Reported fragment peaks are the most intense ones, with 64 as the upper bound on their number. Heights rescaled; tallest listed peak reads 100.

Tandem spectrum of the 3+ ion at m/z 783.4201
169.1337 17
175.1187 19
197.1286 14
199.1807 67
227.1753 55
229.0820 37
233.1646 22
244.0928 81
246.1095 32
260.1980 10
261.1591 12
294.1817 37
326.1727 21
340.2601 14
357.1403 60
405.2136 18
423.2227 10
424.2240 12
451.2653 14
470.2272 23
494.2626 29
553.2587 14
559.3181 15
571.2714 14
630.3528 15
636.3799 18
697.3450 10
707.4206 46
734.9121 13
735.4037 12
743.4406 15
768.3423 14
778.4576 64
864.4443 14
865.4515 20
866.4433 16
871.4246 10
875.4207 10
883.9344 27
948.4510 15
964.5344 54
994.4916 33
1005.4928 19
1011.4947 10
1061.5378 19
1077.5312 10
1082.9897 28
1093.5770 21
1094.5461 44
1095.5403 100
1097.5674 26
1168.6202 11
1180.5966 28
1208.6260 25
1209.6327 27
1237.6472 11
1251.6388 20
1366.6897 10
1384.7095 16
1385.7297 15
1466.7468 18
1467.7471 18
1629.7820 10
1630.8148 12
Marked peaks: 199.1807 is a2 | 778.4576 is y6 | 227.1753 is b2 | 964.5344 is y7 | 707.4206 is y5 | 1180.5966 is y9 | 883.9344 is y14^2 | 1093.5770 is y8 | 1251.6388 is y10 | 1061.5378 is y17^2 | 175.1187 is y1 | 1467.7471 is y12 isotope | 636.3799 is y4 | 1466.7468 is y12 | 1384.7095 is b12 | 948.4510 is y15^2 | 451.2653 is y3 | 340.2601 is b3 | 1237.6472 is b11-18 | 1168.6202 is b10 | 1629.7820 is y13 | 875.4207 is y14-17^2 | 1366.6897 is b12-18
Assignment: LIILEHYSQASEWAAK(cam)YIR
How sure: 0.90
Modified residues: carbamidomethylation on K16 | Chemical formula: C109H166N28O30 | Precursor error: +2.6 ppm | Intensity explained: 38% | Backbone bonds with an ion: 15 of 18 | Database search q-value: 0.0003 | Source protein: Glucosamine-6-phosphate deaminase 1 (GNPDA1, P46926) | Organism: Homo sapiens

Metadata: Sample origin: Homo sapiens. Conditions of this sample: material: anti-Flag immunoprecipitate from whole-cell lysate; extract: Flag affinity pull-down, SDS-PAGE gel bands. The peptides result from digestion with trypsin. Spectra were acquired by HCD fragmentation; the instrument was Q Exactive HF.